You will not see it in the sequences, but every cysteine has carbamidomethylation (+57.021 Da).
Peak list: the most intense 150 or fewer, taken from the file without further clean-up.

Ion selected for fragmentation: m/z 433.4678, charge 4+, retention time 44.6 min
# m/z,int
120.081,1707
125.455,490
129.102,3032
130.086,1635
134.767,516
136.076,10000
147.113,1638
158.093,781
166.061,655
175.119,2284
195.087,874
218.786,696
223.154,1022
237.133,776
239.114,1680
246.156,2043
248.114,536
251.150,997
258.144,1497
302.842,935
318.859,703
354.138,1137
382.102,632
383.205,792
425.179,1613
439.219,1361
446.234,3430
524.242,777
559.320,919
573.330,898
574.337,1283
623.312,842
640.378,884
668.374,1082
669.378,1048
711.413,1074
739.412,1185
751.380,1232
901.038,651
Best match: THDAVVHLQQYYEK
Match confidence: confident
Mods: none; Mass error: -0.2 ppm; Bonds covered: 7 of 13; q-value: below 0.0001
Ion assignments: 147.113 y1+ +K | 439.219 y3+ +YE | 239.114 b2+ +TH | 354.138 b3+ +D | 425.179 b4+ +A | 524.242 b5+ +V | 623.312 b6+ +V | 129.102 y1-H2O+ | 130.086 y1-NH3+ | 258.144 y2-H2O+ | 223.154 internal HL-CO | 237.133 internal VH | 251.150 internal HL | 136.076 imm. Y
Further peaks fit a co-eluting peptide: RPEITAAIAEAR/3 at m/z 433.25, with 175.119 y1+ | 246.156 y2+ | 383.205 b3+ | 446.234 y4+ | 559.320 y5+ | 668.374 b6+ | 739.412 b7+

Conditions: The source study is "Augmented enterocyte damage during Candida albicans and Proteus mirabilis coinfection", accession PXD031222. The study covers Candida albicans and Proteus mirabilis HI4320. Digestion protease: trypsin. The mass spectrometer was Q Exactive HF.